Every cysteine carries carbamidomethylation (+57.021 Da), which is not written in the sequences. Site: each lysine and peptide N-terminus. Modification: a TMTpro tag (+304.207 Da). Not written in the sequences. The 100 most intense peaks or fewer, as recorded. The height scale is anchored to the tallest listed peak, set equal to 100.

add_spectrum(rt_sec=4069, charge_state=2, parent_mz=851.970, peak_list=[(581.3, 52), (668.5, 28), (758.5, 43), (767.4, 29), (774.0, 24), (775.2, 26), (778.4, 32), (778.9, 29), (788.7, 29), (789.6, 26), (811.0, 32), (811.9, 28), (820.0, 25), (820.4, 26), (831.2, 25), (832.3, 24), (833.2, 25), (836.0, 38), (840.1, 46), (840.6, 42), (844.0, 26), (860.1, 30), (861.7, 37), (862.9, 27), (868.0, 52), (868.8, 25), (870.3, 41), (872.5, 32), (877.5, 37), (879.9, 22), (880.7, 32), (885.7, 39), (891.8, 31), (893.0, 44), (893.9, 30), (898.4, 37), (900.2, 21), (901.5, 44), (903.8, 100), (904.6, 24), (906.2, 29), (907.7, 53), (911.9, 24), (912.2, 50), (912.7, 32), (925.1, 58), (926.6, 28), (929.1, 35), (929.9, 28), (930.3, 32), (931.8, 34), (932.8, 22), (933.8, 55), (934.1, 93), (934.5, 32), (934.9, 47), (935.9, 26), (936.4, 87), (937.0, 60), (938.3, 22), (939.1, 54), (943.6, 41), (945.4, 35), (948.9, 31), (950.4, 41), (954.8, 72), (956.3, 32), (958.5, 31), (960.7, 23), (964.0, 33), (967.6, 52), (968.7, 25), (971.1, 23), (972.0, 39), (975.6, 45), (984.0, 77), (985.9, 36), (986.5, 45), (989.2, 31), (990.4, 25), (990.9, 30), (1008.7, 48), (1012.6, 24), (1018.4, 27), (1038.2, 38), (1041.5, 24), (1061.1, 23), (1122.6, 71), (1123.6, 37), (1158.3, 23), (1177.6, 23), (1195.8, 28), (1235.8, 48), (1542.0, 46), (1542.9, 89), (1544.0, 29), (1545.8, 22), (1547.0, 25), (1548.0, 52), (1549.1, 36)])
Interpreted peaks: [(758.5, "y4"), (872.5, "y5"), (1122.6, "y7"), (1235.8, "y8"), (581.3, "b2"), (668.5, "b3"), (945.4, "b5"), (1177.6, "b7-H2O"), (1123.6, "y7 13C")]
Candidates:
1. YISYNSYGK (high)
Formula: C67[13C]14H121N13[15N]4O22; Cleavages seen: 5 of 8; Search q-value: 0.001; Precursor neutral mass: 1701.925 Da; Stretches of unproven order: S6-K9

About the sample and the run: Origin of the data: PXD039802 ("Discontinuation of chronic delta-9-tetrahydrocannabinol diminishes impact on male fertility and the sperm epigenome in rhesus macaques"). The sample is from Macaca mulatta. The sample: run type: fraction series; material: seminal fluid; mixed conditions: pre-THC, moderate THC, heavy THC and post-discontinuation samples plus pooled reference. Digestion was done with trypsin. MS used: Orbitrap Fusion. Fragments were measured at unit resolution, so match them within 0.5 m/z.